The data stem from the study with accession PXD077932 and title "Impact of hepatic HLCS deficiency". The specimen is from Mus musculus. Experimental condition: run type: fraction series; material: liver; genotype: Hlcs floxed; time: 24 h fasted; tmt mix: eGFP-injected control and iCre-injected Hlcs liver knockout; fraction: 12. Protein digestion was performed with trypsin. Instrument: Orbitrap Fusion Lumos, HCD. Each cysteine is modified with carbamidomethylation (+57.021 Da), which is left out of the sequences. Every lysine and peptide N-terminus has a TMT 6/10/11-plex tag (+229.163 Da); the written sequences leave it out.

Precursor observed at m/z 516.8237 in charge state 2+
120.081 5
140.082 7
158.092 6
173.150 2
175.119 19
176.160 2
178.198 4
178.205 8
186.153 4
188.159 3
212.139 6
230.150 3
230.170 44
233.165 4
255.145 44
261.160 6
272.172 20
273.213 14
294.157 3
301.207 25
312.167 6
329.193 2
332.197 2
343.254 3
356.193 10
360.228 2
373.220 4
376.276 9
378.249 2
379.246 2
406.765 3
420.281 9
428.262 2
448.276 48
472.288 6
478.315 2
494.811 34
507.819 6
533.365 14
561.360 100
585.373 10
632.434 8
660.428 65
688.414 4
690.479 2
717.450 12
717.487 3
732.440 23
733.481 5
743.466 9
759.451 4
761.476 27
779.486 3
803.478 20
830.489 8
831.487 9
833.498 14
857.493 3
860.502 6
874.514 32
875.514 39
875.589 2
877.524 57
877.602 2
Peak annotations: 175.119 is y1 +R, 272.172 is y2 +P, 373.220 is y3 +T, 472.288 is y4 +V, 585.373 is y5 +L, 732.440 is y6 +F, 301.207 is b1 +A, 448.276 is b2 +F, 561.360 is b3 +L, 660.428 is b4 +V, 761.476 is b5 +T, 158.092 is y1-NH3, 255.145 is y2-NH3, 356.193 is y3-NH3, 743.466 is b5-H2O, 273.213 is a1, 420.281 is a2, 533.365 is a3, 632.434 is a4, 733.481 is a5, 507.819 is prec-H2O^2+, 233.165 is internal-FL-CO, 261.160 is internal-FL, 360.228 is internal-FLV, 120.081 is imm(F), 230.170 is tag ion
Match: AFLVTPR [almost certain, 99%]
Modifications: only the fixed ones | Elemental formula: C46[13C]4H82N11[15N]O11 | Calculated mass: 1031.6331 Da | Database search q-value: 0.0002 | Organism: Mus musculus | Measured neutral mass: 1031.633 Da | Order taken from the database: none